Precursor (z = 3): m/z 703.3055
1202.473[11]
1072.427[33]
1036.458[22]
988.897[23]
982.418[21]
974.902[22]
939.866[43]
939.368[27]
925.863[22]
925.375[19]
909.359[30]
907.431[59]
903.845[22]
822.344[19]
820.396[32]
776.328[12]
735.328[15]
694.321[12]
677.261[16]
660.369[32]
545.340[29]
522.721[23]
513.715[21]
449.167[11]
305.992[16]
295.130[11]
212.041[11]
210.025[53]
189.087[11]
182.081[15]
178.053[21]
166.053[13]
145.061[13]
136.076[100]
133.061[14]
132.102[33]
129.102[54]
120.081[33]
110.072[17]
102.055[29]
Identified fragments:
ion	m/z
E immonium	102.06
y1	132.10
Y immonium	136.08
b2	145.06
y5	545.34
y6	660.37
y7	820.40
b8	822.34
b16++	903.85
y8	907.43
b9	909.36
b17++	939.37
b17++ isotope	939.87
y17++	982.42
b18++	988.90
y9	1036.46
b10	1072.43
Best match: GSGGERYDSYESC(cam)DSRAVL
Confidence: 99%
Competing matches: none
Modified residues: carbamidomethylation on C13
Chemical formula: C85H130N26O35S
Monoisotopic mass: 2106.8913 Da
Error: +1.6 ppm
Bond coverage: 11 of 18
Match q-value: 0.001
Protein match: A-kinase anchor protein 8-like (AKAP8L, Q9ULX6)
Position in protein: 116-134
Measured neutral mass: 2106.895 Da
Order taken from the database: G1-S2, G3-D8, S15-R16

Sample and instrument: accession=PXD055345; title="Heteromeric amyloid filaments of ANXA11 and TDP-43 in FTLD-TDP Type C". The sample under study is from Homo sapiens. Sample conditions: material: prefrontal cortex, sarkosyl-insoluble filament extract; clinical group: FTLD-TDP type C; extract: sarkosyl-insoluble, chymotrypsin digest; fraction: 1. The peptides come from proteins digested with chymotrypsin. Note that the data were acquired on Q Exactive Plus with HCD fragmentation.